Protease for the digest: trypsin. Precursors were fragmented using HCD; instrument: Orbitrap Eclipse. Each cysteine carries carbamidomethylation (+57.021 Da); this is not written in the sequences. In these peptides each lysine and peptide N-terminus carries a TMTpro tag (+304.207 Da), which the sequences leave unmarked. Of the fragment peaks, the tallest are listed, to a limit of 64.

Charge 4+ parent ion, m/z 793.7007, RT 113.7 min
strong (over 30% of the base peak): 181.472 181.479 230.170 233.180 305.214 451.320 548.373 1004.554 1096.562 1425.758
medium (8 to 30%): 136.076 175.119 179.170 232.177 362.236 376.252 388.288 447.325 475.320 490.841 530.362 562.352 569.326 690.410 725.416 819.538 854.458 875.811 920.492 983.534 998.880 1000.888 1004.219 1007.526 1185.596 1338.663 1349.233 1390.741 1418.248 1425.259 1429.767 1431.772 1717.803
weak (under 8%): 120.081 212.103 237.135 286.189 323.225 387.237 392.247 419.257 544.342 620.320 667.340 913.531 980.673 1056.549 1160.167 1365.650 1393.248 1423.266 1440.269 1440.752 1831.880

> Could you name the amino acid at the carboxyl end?
Lysine [K].

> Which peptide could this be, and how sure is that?
- GLSYETTESPRPVGQVADKPK - 99%

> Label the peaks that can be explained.
  136.076 immonium Y
  305.214 tag ion
  362.236 b1
  447.325 a2
  451.320 y1
  475.320 b2
  490.841 y3++
  530.362 y2-H2O
  544.342 b3-H2O
  548.373 y2
  562.352 b3
  725.416 b4
  854.458 b5
  980.673 y3
  1056.549 b7
  1096.562 b18++
  1185.596 b8
  1349.233 y19++

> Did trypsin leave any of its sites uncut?
Missed cleavages: none.

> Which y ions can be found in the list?
y1, y2, y3 and y19.

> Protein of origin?
Reticulon-1 (Rtn1, Q8K0T0, Mus musculus), residues 365 to 385.